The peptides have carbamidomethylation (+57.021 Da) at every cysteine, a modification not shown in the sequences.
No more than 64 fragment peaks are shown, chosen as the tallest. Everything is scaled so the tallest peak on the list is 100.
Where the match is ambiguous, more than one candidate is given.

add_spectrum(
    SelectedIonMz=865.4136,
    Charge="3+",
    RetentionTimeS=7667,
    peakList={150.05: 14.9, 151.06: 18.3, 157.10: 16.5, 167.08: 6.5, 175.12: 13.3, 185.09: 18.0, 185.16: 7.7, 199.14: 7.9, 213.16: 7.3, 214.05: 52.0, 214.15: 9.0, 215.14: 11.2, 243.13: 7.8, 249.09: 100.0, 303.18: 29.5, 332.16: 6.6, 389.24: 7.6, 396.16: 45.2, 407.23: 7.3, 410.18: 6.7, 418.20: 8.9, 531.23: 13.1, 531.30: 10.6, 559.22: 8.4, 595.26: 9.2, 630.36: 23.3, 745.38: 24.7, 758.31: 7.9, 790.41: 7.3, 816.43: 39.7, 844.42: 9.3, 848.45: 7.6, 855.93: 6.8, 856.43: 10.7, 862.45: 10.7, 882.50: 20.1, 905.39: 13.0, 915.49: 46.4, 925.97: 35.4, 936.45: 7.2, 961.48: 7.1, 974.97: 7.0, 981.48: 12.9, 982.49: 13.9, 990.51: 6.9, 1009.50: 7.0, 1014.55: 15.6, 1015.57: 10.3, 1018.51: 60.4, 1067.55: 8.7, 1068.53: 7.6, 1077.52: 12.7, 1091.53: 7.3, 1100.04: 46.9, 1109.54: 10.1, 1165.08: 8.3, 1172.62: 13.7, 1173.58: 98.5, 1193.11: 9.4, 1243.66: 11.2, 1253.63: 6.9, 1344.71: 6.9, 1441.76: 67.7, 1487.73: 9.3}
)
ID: TM(+15.99)FYGQGAGSHPTASAVVADVIDAGR
P(correct): 0.99
Theoretical neutral mass: 2593.2231 Da
Share of listed intensity explained: 66%
Bonds covered: 16 of 25
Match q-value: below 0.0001
Source protein: Homoserine dehydrogenase (thrA, O67677)
Protein positions: 292-317
Taxon: Aquifex aeolicus
Observed mass: 2593.219 Da
Residues whose order the peaks leave open: T1-M2, G5-Q6, G7-H11, S15-A16, V21-I22, A24-G25
Peak labels: y1+ at 175.12, b2-CH4SO+ at 185.09, VI-CO internal at 185.16, VV internal at 199.14, VI internal at 213.16, b2+ at 249.09, y3+ at 303.18, b3-CH4SO+ at 332.16, b3+ at 396.16, y4+ at 418.20, a4+ at 531.23, b4+ at 559.22, y6+ at 630.36, y7+ at 745.38, y8+ at 816.43, y9+ at 915.49, y20++ at 925.97, y21-NH3++ at 981.48, y22-H2O++ at 1009.50, y10+ at 1014.55, y22++ at 1018.51, y23-NH3++ at 1091.53, y23++ at 1100.04, y12+ at 1172.62, y24++ at 1173.58, y13+ at 1243.66, y14+ at 1344.71, y15+ at 1441.76

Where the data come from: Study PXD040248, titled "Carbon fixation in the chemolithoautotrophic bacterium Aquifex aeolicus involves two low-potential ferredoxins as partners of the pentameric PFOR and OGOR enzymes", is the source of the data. The sample is from Aquifex aeolicus. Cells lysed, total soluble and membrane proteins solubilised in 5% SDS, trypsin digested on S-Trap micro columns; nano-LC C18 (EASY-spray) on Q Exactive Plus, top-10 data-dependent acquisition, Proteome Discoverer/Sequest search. Conditions of this sample: strain: VF5; material: cells; medium: SME mineral medium with thiosulfate under H2/CO2; time: late exponential phase; extract: total protein extract (5% SDS), S-Trap digestion. Enzyme used for proteolysis: trypsin. MS2 fragmentation method: HCD.